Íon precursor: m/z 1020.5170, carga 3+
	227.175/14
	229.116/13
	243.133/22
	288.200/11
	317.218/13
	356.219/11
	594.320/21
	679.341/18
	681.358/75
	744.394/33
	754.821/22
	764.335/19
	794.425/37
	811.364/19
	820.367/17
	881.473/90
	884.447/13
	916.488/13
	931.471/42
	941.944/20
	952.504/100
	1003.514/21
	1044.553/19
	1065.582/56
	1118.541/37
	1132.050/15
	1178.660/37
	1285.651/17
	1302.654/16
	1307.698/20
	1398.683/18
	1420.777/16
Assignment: ELHDAISGAGTDEETIIEILASLSNYGIK
Certainty: probable
PTMs: none
Elemental formula: C133H215N33O49
Explained intensity: 64%
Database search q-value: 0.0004
Protein: Annexin (100113566, A0A7M7ITC4)
Protein positions: 102-130
Precursor neutral mass: 3058.529 Da
Residues whose order the peaks leave open: E1-L2, H3-I6, S7-I16, N25-Y26, G27-K29
Peak labels:
952.504 y9
881.473 y8
681.358 y6
1065.582 y10
1178.660 y11
794.425 y7
243.133 b2
754.821 b15-H2O++
594.320 y5
1307.698 y12
811.364 b16-H2O++
679.341 b6
820.367 b16++
1420.777 y13
227.175 II internal
317.218 y3

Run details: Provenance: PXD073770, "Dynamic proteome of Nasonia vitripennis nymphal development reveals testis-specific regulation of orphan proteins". Material from Nasonia vitripennis was analysed. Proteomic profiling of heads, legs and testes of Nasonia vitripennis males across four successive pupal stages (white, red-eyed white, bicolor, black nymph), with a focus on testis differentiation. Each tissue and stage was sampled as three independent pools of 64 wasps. Proteins were cut into peptides with trypsin. The measurements were made on Q Exactive HF.